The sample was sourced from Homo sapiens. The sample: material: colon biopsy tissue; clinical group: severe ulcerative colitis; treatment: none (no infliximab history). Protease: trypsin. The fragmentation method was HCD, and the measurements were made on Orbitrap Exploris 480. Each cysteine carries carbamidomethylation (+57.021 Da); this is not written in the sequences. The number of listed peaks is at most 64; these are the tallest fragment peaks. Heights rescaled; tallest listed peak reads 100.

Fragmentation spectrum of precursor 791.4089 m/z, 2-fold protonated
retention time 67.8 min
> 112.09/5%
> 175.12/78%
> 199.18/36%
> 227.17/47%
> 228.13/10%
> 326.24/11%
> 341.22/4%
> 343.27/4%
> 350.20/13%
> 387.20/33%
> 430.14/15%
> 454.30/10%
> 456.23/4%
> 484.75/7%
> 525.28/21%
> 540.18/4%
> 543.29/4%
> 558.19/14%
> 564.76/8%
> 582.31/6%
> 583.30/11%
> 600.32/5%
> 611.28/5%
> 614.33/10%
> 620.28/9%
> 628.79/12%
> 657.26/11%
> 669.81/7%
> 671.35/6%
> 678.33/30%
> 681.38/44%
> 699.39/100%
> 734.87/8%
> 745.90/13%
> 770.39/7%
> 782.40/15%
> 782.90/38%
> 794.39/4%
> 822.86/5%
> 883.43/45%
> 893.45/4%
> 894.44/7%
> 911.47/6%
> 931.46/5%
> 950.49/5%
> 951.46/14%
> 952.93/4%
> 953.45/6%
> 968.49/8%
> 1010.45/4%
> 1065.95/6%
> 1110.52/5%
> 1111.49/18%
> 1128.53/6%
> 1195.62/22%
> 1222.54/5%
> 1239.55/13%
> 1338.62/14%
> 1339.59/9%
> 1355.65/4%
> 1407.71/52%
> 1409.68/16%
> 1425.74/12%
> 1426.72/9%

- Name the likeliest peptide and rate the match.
  IIVQCGPDVGRPDR
Confidence in the match: 0.99

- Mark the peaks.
  699.39 y6
175.12 y1
1407.71 b13
227.17 b2
883.43 b8
681.38 y6-H2O
782.90 p-NH3 2+
199.18 a2
387.20 y3
678.33 y12 2+
1195.62 b11
525.28 PDVGR internal
1111.49 y10-NH3
430.14 CGPD internal
782.40 p-H2O 2+
1338.62 y12-NH3
951.46 y9-NH3
1239.55 y11-NH3
628.79 y11 2+
583.30 y5-NH3
326.24 b3
454.30 b4
614.33 b5
228.13 VQ internal
620.28 y11-NH3 2+
968.49 y9
564.76 y10 2+
734.87 y13 2+
669.81 y12-NH3 2+
894.44 y8-NH3
484.75 y9 2+
1128.53 y10
911.47 y8
671.35 b6
582.31 y5-H2O
112.09 imm R-NH3
600.32 y5
1110.52 y10-H2O
950.49 y9-H2O
543.29 y4
893.45 y8-H2O
456.23 y8 2+
341.22 IVQ internal
1355.65 y12

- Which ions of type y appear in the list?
  y1, y3, y4, y5, y6, y8, y9, y10, y11, y12 and y13.

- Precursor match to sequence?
  Calc. m/z 791.4119, error -3.8 ppm.